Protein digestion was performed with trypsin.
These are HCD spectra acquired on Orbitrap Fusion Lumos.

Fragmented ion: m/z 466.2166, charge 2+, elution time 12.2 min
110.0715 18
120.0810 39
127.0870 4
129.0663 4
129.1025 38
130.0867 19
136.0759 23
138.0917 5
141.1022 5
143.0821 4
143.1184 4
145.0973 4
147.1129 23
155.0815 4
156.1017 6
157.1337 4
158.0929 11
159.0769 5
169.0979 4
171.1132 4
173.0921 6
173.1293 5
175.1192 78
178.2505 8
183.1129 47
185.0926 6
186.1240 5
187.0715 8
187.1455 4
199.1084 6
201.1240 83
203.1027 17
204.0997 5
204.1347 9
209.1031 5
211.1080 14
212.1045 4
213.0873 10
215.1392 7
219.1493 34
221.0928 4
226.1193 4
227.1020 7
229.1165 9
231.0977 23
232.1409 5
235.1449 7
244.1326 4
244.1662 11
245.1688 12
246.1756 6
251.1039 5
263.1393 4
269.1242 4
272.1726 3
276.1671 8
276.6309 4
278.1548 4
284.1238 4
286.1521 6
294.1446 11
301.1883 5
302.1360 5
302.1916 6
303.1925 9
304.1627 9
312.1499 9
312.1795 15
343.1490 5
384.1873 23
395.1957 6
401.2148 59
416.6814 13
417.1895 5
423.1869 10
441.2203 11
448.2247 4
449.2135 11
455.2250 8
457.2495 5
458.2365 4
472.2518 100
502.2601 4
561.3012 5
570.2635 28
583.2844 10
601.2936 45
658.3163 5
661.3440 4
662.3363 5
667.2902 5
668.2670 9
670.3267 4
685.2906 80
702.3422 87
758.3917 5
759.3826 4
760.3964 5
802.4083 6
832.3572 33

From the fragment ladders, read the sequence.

Converting the precursor at m/z 466.2166 (2+) to neutral mass gives 930.419 Da.

y series, reading in from the C-terminus, initial value water plus a proton (19.018):
y1 175.1192: +156.1014 = R
y2 312.1795: +137.0603 = H
y3 441.2203: +129.0408 = E
y4 570.2635: +129.0432 = E
y5 685.2906: +115.0271 = D
y6 832.3572: +147.0666 = F
Taking the last y ion from MH+ leaves 99.07 = V

Calculated mass 930.420 Da; matched peptide VFDEEHR.

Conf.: confident, 99%
Fragment matches:
685.2906 → y5
175.1192 → y1
120.0810 → imm F
219.1493 → a2
832.3572 → y6
570.2635 → y4
110.0715 → imm H
312.1795 → y2
416.6814 → y6++
158.0929 → y1-NH3
441.2203 → y3
668.2670 → y5-NH3
343.1490 → y5++
276.6309 → y4-H2O++
Further peaks fit a co-eluting peptide: EVTEAPER, 2+, precursor 465.73. Ions: b2 229.1165, y2 304.1627, y3 401.2148, y4 472.2518, y5 601.2936, y6 702.3422